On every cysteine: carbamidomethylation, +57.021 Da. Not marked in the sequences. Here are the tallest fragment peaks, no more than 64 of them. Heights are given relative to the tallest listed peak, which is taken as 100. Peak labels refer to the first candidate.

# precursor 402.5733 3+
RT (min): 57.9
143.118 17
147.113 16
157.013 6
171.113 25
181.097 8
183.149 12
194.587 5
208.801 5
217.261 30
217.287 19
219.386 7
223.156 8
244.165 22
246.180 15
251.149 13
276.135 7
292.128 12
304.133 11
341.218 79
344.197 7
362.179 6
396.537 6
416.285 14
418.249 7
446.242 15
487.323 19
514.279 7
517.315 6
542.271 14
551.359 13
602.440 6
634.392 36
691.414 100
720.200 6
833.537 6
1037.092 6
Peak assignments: 147.113 is y1; 244.165 is y2; 341.218 is y3; 171.113 is y3(2+); 551.359 is y5; 292.128 is b2; 542.271 is b4; 514.279 is a4
ID: YQIHIPLPPK
Conf.: confident, 99%
Monoisotopic mass: 1204.6968 Da
Share of listed intensity explained: 32%
Cleavages seen: 6 of 9
Protein's organism: Bos taurus
Neutral mass: 1204.698 Da
Residues whose order the peaks leave open: Y1-Q2, I3-H4, P6-L7
Likely co-fragmented peptide: LGFAGLVK (2+, m/z 402.75): 246.180 is y2; 416.285 is y4; 446.242 is b5; 487.323 is y5; 634.392 is y6; 691.414 is y7

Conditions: Sample from Bos taurus. Frozen pituitary tissue was bead-homogenised and the protein extracted, then digested with the PreOmics iST kit. Label-free LC-MS/MS used an M-Class UPLC coupled to a Q Exactive HF-X in random order. Proteins were quantified with MaxQuant. Recorded for this sample: material: anterior pituitary; time: 21 weeks of age. Enzyme used for proteolysis: trypsin. Method used for fragmentation: HCD.